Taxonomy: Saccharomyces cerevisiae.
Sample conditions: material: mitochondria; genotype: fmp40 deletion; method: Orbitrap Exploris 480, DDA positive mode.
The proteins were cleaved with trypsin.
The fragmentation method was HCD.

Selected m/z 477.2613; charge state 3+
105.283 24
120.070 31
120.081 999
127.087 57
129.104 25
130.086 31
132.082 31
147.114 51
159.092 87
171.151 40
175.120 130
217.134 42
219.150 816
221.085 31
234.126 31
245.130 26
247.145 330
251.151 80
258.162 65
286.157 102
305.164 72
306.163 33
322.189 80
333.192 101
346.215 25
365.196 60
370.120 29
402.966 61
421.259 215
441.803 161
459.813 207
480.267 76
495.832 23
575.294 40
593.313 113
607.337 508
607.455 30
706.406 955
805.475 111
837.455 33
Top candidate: LHNLDPFIFWK
Est. probability: 0.99
Close rivals: none close
Chemical formula: C72H100N16O15
Calculated monoisotopic mass: 1428.7554 Da
Precursor error: +4.7 ppm
Share of listed intensity explained: 28%
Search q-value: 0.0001
From protein: Large ribosomal subunit protein mL57 (MRPL15, P36523)
Protein's organism: Saccharomyces cerevisiae
Neutral mass: 1428.762 Da
Fragment annotation:
m/z 120.08: imm F
m/z 129.10: y1-H2O+
m/z 130.09: y1-NH3+
m/z 147.11: y1+
m/z 159.09: imm W
m/z 251.15: b2+
m/z 333.19: y2+
m/z 365.20: b3+
m/z 480.27: y3+
m/z 575.29: b5-H2O+
m/z 593.31: b5+
m/z 837.46: y6+